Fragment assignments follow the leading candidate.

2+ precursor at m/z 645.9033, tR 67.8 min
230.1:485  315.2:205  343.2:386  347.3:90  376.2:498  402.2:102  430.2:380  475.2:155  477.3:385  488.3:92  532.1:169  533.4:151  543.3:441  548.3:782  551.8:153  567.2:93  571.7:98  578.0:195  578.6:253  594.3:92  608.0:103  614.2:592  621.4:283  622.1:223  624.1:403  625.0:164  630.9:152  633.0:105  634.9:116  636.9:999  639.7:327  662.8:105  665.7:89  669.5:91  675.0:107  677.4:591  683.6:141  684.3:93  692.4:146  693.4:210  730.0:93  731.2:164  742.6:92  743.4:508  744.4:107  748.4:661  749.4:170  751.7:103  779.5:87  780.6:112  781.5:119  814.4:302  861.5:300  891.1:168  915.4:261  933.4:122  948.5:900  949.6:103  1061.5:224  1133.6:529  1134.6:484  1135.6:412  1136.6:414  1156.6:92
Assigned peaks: {"y1+": 376.2, "y2+": 477.3, "y3+": 548.3, "y4+": 677.4, "y5+": 748.4, "y6+": 861.5, "y7+": 948.5, "b1+": 343.2, "b2+": 430.2, "b3+": 543.3, "b4+": 614.2, "b5+": 743.4, "b6+": 814.4, "b7+": 915.4, "a1+": 315.2, "a2+": 402.2, "parent-H2O++": 636.9, "b5+ isotope": 744.4, "y5+ isotope": 749.4, "y7+ isotope": 949.6}
Rank 1: (+229.16)-LSLAEATK(+229.16)
Estimated confidence: almost certain, 99%
Precursor error: -3.1 ppm; Intensity explained: 52%; Cleavages seen: 7 of 7; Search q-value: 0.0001; Source protein: Interferon-induced GTP-binding protein Mx2 (MX2, P20592); Location: 337-344; Observed mass: 1289.792 Da; Residues whose order the peaks leave open: none

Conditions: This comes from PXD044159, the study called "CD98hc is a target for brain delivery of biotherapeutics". The sample was prepared from Homo sapiens. Digestion: trypsin. Fragment spectra were generated by CID and measured on Orbitrap Fusion. The fragment scans are low resolution (about ±0.5 m/z).